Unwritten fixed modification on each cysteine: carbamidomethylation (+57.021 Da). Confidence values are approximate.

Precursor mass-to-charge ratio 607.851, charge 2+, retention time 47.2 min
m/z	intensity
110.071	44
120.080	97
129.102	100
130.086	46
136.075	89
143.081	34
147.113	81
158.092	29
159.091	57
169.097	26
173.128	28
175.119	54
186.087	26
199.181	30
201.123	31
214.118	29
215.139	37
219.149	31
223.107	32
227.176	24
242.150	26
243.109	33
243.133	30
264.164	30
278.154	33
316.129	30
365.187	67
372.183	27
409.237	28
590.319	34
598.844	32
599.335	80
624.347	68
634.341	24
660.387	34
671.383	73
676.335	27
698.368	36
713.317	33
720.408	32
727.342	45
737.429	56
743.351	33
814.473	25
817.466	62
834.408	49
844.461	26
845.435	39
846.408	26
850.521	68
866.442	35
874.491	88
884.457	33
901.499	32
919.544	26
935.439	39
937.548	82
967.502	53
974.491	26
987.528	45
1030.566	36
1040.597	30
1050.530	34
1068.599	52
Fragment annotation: 147.113 (y1 +K); 278.154 (y2 +M); 365.187 (y3 +S); 720.408 (y6 +ELL); 624.347 (b5); 737.429 (b6 +L); 850.521 (b7 +L); 937.548 (b8 +S); 1068.599 (b9 +M); 129.102 (y1-H2O); 130.086 (y1-NH3); 1040.597 (y9-H2O); 919.544 (b8-H2O); 598.844 (prec-H2O^2); 599.335 (prec-NH3^2)
Best candidate: RQPIELLSMK
Estimated probability: 99%
Theoretical neutral mass: 1213.6853 Da
Cleavages seen: 6 of 9
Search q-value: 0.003
Protein match: Pre-mRNA-splicing factor SPF27 (BCAS2, O75934)
Taxon: Homo sapiens
Measured neutral mass: 1213.687 Da
Cleavage: one end was not made by the enzyme
Order not shown by the fragments: R1-I4

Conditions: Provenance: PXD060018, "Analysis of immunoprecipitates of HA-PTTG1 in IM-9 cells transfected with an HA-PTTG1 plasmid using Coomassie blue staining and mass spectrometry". The sample material stems from Homo sapiens. Conditions of this sample: strain: IM-9; material: cells; genotype: overexpression of HA-PTTG1; treatment: anti-HA immunoprecipitation (bait HA-PTTG1); extract: anti-HA agarose immunoprecipitate, SDS-PAGE gel bands. Digest: trypsin. Spectra from LTQ Orbitrap, fragmentation method HCD.